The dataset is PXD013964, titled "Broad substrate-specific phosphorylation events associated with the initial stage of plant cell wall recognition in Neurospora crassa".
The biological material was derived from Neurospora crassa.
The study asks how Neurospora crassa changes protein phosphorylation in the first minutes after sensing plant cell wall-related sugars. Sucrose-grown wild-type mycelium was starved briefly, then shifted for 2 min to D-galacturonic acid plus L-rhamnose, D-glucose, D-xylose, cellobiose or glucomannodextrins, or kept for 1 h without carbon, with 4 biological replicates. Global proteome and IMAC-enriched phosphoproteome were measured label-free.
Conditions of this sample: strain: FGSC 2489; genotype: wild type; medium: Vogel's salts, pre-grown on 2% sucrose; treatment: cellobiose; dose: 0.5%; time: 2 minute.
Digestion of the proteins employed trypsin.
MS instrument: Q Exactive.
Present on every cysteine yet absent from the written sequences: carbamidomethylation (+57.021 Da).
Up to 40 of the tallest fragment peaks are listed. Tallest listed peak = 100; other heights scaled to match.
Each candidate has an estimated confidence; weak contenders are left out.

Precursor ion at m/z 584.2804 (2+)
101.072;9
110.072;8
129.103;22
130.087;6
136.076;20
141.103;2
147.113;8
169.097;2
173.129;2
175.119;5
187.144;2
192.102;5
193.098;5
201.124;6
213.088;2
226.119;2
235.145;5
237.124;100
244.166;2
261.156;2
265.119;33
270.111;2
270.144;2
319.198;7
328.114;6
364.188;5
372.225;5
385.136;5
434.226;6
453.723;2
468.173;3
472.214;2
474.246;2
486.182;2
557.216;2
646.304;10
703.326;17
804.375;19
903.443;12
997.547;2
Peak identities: 147.113 (y1), 319.198 (y3), 434.226 (y4), 646.304 (y6), 703.326 (y7), 804.375 (y8), 903.443 (y9), 265.119 (b2), 364.188 (b3), 129.103 (y1-H2O), 130.087 (y1-NH3), 237.124 (a2), 173.129 (internal VT-CO), 201.124 (internal VT), 213.088 (internal PD), 270.111 (internal GPD), 328.114 (internal PDD), 385.136 (internal GPDD), 136.076 (Imm-Y)
Call: TYVTGPDDATK
Confidence: 99%
Mods: none | Molecular formula: C50H78N12O20 | Precursor mass error: +0.6 ppm | Bonds covered: 7 of 10 | Protein: Dienelactone hydrolase (NCU02124, V5IQI7) | Residues: 116-126 | Protein's organism: Neurospora crassa | Precursor neutral mass: 1166.546 Da | Order not fixed by the main ion series: T1-Y2, P6-D7, A9-T10